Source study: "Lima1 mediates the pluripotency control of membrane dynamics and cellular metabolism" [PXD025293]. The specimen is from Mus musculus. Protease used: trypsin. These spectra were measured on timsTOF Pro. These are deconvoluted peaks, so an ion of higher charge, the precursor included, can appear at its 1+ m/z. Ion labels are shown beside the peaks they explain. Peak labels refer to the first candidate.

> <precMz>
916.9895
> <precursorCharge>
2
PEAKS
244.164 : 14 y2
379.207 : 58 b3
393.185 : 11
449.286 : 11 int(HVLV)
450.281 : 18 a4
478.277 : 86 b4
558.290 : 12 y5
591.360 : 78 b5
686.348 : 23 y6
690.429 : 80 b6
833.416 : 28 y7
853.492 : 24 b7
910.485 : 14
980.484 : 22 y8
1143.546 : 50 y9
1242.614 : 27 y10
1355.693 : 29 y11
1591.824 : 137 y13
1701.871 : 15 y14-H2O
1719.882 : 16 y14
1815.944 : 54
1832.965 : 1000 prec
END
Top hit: LQHVLVYFFQNEAPK (almost certain, 99%)
Modifications: none
Elemental formula: C88H129N21O22
Monoisotopic mass: 1831.9621 Da
Precursor mass error: +1.3 ppm
Cleavages seen: 11 of 14
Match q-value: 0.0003
Organism: Mus musculus
Precursor neutral mass: 1831.964 Da